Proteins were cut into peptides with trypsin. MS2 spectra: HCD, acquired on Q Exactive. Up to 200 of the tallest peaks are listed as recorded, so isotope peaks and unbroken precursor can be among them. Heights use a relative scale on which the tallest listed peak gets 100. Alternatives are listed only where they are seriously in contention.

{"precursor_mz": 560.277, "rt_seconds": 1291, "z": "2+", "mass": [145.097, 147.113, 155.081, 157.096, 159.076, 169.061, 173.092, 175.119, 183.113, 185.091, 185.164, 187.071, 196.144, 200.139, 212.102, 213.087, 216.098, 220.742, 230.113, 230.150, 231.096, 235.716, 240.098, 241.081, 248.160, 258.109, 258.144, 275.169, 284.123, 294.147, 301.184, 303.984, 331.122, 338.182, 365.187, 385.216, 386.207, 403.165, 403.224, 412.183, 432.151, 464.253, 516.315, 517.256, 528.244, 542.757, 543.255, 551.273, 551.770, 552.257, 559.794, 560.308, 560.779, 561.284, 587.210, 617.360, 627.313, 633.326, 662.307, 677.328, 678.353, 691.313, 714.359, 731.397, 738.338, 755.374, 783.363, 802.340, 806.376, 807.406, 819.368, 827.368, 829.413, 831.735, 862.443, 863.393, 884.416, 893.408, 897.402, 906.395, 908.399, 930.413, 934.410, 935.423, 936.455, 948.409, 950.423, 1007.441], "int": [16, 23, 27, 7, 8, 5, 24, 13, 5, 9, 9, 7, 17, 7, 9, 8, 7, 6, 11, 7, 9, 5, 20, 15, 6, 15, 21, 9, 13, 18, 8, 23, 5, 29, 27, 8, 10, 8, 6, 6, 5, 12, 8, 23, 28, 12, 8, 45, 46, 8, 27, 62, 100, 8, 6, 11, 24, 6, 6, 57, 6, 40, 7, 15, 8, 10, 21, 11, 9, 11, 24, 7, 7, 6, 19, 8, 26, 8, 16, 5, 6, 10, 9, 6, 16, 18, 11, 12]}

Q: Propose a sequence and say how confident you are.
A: QEMNTLQQK
Match confidence: very high

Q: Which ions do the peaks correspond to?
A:
551.770  parent-NH3++
551.273  parent-H2O++
147.113  y1
258.144  y2-NH3
240.098  b2-H2O
862.443  y7
258.109  b2
731.397  y6
241.081  b2-NH3
230.113  a2
617.360  y5
386.207  y3-NH3
275.169  y2
385.216  y3-H2O
516.315  y4
827.368  b7-H2O
403.224  y3
587.210  b5-NH3
Likely co-fragmented peptide: ATEQYYAM[+15.9949]K (2+, m/z 560.75): b2 173.092, y2 294.147, y3 365.187, y4 528.244, y5 691.313, y6 819.368, y7 948.409